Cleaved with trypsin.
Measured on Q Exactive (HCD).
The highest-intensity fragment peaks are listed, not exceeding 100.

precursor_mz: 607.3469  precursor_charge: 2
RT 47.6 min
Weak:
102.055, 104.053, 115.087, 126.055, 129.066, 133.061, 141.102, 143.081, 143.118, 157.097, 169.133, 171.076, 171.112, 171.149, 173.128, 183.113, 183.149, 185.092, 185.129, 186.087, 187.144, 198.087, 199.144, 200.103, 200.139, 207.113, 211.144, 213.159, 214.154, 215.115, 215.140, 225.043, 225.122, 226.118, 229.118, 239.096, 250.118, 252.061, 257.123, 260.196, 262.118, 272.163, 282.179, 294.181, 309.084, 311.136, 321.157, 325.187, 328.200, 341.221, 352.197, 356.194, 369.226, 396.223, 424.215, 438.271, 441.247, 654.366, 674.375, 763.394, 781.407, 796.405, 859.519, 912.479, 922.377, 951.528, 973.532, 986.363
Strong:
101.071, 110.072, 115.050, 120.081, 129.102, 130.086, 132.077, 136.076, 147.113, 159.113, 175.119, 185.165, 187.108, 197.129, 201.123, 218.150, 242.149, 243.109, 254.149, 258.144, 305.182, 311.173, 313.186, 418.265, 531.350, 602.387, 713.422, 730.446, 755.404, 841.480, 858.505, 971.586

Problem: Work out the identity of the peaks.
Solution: 147.113 is y1, 218.150 is y2, 305.182 is y3, 418.265 is y4, 531.350 is y5, 602.387 is y6, 730.446 is y7, 858.505 is y8, 971.586 is y9, 115.050 is b2, 243.109 is b3, 356.194 is b4, 129.102 is y1-H2O, 130.086 is y1-NH3, 200.139 is y2-H2O, 201.123 is y2-NH3, 713.422 is y7-NH3, 841.480 is y8-NH3, 215.115 is a3, 328.200 is a4, 254.149 is int. LSA-H2O, 272.163 is int. LSA, 313.186 is int. QAL, 441.247 is int. LQQA, 101.071 is Q immonium

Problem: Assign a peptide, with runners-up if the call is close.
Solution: GGQLQQALLSAK
Conf.: very high